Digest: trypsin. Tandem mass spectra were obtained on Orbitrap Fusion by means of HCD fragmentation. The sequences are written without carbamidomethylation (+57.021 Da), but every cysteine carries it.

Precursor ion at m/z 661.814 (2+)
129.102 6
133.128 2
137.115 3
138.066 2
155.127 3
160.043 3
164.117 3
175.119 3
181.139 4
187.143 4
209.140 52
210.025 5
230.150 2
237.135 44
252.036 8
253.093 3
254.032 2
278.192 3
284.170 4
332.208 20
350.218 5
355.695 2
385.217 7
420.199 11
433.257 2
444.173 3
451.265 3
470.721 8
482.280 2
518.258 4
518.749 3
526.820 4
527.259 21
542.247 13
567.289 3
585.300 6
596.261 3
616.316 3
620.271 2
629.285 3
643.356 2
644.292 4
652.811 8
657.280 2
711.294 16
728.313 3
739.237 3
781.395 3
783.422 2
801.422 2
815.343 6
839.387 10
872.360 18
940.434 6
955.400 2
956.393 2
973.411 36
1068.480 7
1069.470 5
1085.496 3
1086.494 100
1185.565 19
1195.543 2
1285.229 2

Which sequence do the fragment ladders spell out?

The precursor's neutral mass is 1321.613 Da, given m/z 661.814 and charge 2+.

With water plus a proton (19.018) as the starting point, the y ladder from the C-terminus reads:
y1 181.139: +162.121 = R(+6.02)
y 542.247: +361.108 = an unread stretch
y 657.280: +115.033 = D
y 728.313: +71.033 = A
y 815.343: +87.030 = S
y 872.360: +57.017 = G
y 973.411: +101.051 = T
y 1086.494: +113.083 = L/I
y 1185.565: +99.071 = V
MH+ - last y ion: 137.06 = H

b ladder, starting at 1.007 for a proton, read from the N-terminus:
b2 237.135: +236.128 = maybe H + V; order not shown
b3 350.218: +113.083 = L/I
b4 451.265: +101.047 = T
b 781.395: +330.130 = an unread stretch

These singly charged ions give only part of the sequence: HVLTGSAD<gap 361.108>R[Label:13C(6)]. Any L could be I.

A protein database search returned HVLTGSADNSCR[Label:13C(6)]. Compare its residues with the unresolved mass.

NSC[Carbamidomethyl] accounts for the 361.108 gap (calc. 361.106).
Total: 1321.614 Da calculated, 1321.613 Da from the precursor.

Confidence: 99%
Interpreted peaks:
1086.494,y10
209.140,a2
237.135,b2
973.411,y9
332.208,b3-H2O
1185.565,y11
872.360,y8
711.294,y6-NH3
542.247,y4
652.811,p-H2O++
1068.480,y10-H2O
815.343,y7
1069.470,y10-NH3
350.218,b3
181.139,y1
451.265,b4
728.313,y6
781.395,b8
956.393,y9-NH3
433.257,b4-H2O
955.400,y9-H2O
657.280,y5